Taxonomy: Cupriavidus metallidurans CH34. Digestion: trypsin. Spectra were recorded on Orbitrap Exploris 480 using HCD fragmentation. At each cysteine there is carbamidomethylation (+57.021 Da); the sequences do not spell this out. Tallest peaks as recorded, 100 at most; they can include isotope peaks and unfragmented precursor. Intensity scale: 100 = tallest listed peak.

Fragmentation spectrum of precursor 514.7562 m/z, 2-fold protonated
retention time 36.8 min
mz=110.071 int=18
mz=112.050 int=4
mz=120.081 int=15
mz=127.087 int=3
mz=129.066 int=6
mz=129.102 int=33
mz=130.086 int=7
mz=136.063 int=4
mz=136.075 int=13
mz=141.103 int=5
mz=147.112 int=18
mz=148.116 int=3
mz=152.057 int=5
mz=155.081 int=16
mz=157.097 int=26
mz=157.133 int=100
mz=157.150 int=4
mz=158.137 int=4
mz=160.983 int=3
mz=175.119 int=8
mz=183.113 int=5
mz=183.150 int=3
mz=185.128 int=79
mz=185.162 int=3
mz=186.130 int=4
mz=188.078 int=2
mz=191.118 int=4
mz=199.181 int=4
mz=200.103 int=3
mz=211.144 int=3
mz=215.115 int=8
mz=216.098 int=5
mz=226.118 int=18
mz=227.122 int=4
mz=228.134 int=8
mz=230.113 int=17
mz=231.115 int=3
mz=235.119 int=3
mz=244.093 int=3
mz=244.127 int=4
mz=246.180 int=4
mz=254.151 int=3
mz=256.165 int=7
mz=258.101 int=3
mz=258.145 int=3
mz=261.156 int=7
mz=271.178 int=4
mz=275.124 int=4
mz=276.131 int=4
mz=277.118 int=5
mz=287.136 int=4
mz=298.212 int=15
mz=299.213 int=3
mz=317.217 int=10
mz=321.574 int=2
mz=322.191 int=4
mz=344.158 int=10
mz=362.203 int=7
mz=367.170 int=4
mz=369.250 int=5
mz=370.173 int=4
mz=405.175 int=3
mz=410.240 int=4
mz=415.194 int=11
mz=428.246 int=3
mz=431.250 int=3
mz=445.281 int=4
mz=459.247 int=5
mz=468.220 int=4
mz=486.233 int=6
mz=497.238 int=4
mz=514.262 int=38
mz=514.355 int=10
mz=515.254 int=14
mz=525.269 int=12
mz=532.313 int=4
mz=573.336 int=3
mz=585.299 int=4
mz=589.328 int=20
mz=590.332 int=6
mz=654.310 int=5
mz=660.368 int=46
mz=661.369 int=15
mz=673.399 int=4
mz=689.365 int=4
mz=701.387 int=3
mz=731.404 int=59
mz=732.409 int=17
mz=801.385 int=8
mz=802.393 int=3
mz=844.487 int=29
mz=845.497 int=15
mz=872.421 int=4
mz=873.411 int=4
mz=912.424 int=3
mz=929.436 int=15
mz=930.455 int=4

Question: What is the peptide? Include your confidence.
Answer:
- VGAFEYTNK	0.99

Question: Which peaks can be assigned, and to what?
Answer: imm(F) = 120.081 | a2 = 129.102 | y1-NH3 = 130.086 | imm(Y) = 136.075 | y1 = 147.112 | y1 isotope = 148.116 | b2 = 157.097 | b3 = 228.134 | y2-NH3 = 244.127 | y2 = 261.156 | y3 = 362.203 | GAFE internal = 405.175 | b5-H2O = 486.233 | y4 = 525.269 | y5 = 654.310 | y6 = 801.385 | y6 isotope = 802.393 | y7 = 872.421 | y8 = 929.436
Likely co-fragmented peptide: AIIAAGSQAVK, 2+, precursor 514.81. Ions: b2 = 185.128 | y2 = 246.180 | b3 = 298.212 | y3 = 317.217 | b4 = 369.250 | y4 = 445.281 | y5 = 532.313 | y6 = 589.328 | y7 = 660.368 | y8 = 731.404 | y9 = 844.487